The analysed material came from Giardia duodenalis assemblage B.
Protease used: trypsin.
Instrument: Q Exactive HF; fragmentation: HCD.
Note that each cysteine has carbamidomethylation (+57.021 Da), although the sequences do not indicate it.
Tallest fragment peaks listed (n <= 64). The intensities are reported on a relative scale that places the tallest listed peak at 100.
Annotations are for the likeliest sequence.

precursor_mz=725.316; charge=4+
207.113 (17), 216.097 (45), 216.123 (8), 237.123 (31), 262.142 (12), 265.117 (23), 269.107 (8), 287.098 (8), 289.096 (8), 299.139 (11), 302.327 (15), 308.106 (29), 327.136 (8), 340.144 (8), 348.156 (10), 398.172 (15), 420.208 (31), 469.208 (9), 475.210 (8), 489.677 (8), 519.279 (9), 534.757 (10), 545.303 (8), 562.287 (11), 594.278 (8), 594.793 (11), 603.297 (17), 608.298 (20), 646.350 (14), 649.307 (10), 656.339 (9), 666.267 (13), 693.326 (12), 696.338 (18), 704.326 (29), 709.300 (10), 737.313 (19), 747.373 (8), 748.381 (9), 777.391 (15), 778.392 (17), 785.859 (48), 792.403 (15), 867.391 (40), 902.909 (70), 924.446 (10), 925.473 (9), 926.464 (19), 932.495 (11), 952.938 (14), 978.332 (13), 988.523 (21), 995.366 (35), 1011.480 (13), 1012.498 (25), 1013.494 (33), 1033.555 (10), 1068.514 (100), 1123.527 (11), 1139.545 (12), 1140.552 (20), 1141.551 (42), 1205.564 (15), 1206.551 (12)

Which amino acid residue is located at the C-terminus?
That is lysine (K).

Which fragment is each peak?
262.142: y2 +DK; 420.208: y4 +SA; 519.279: y5 +V; 656.339: y6 +H; 1068.514: y9 +PWE; 534.757: y9++; 1205.564: y10 +H; 603.297: y10++; 704.326: y12++ +AM; 785.859: y13++ +Y; 867.391: y14++ +Y; 902.909: y15++ +A; 265.117: b2 +YT; 995.366: b9; 594.278: y10-H2O++; 348.156: b3-H2O; 978.332: b9-NH3; 237.123: a2; 269.107: internal-MH; 287.098: internal-GND; 299.139: internal-YY-CO; 327.136: internal-YY; 340.144: internal-AMH; 398.172: internal-AYY; 469.208: internal-AYYA; 649.307: internal-PWEHV

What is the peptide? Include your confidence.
{"YTTDNNGNDVAYYAMHPWEHVSADK": "high, 99%"}
Looks chimeric with: FCQSFMTELQR [z=2] - 308.106: b2; 545.303: y4; 646.350: y5; 777.391: y6; 1139.545: y9